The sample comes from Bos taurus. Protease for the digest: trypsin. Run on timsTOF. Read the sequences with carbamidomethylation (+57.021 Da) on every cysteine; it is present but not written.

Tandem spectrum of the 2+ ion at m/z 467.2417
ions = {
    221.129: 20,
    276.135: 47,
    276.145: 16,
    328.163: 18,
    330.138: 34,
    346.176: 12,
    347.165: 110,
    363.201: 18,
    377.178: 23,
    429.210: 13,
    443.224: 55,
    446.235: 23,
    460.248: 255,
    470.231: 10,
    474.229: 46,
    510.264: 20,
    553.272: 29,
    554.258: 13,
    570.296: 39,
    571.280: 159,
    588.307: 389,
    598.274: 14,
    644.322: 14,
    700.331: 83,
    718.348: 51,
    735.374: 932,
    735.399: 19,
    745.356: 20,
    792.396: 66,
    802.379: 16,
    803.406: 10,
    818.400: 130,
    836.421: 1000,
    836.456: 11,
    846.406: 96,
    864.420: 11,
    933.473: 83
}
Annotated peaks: 474.229 is y4; 571.280 is y5 +P; 363.201 is b3 +AKY; 460.248 is b4 +P; 553.272 is y5-H2O; 554.258 is y5-NH3; 346.176 is b3-NH3; 443.224 is b4-NH3; 933.473 is precursor
Proposed peptide: AKYPDSPR
Assignment confidence: fairly high, 85%
Other contenders: none close
Mods: none
Monoisotopic mass: 932.4716 Da
Explained intensity: 17%
Backbone bonds with an ion: 2 of 7
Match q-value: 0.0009
Source protein: Beta-1,4-glucuronyltransferase 1 (B4GAT1, Q5EA01)
Neutral mass: 932.469 Da
Order not fixed by the main ion series: A1-Y3, D5-R8